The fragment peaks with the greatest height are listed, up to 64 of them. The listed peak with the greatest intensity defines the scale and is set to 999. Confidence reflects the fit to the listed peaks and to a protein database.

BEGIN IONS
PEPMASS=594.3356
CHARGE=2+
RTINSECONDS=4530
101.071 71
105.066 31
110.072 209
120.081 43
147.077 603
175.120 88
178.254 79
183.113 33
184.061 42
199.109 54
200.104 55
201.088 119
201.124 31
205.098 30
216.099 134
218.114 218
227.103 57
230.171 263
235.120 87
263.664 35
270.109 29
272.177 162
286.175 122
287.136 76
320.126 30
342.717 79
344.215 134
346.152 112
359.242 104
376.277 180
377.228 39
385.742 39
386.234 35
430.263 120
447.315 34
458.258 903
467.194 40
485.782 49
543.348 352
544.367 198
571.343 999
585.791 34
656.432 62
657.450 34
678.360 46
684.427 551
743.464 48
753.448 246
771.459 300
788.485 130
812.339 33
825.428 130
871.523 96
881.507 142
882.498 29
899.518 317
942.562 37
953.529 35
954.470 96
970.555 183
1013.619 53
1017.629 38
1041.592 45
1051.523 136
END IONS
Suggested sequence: (tmt)-NNILSQAAQ
P(correct): 99%
Chemical formula: C47[13C]4H87N14[15N]O17; Calculated mass: 1186.6509 Da; Error: +4.8 ppm; Explained intensity: 69%; Bonds covered: 8 of 8; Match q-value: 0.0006; Source protein: Flagellin (Dhaf_4189, B8FTV4); Species: Desulfitobacterium hafniense; Measured neutral mass: 1186.657 Da; Peptide ends: one end was not made by the enzyme; Residues whose order the peaks leave open: none
Peak assignments: 147.077 is y(1) | 218.114 is y(2) | 344.215 is b(1) | 458.258 is b(2) | 571.343 is b(3) | 684.427 is b(4) | 771.459 is b(5) | 899.518 is b(6) | 970.555 is b(7) | 1041.592 is b(8) | 200.104 is y(2)-H2O | 201.088 is y(2)-NH3 | 753.448 is b(5)-H2O | 881.507 is b(6)-H2O | 882.498 is b(6)-NH3 | 953.529 is b(7)-NH3 | 430.263 is a(2) | 543.348 is a(3) | 656.432 is a(4) | 743.464 is a(5) | 871.523 is a(6) | 942.562 is a(7) | 183.113 is internal LS-H2O | 201.124 is internal LS | 216.099 is internal SQ | 287.136 is internal SQA | 101.071 is imm(Q) | 230.171 is whole tag

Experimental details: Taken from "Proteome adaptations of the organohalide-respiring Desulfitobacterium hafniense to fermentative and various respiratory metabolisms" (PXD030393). The origin of the sample is Desulfitobacterium hafniense DCB-2. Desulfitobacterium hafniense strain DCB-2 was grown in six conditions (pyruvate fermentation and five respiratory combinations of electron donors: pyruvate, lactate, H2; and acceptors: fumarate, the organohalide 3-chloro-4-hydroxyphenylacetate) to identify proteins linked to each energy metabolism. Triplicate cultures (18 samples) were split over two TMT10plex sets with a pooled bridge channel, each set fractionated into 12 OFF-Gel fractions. Conditions of this sample: strain: DCB-2; material: cells; extract: OFF-Gel peptide fraction; fraction: 03. Proteolysis was carried out with trypsin. Instrument: Orbitrap Fusion Lumos (fragmentation by HCD).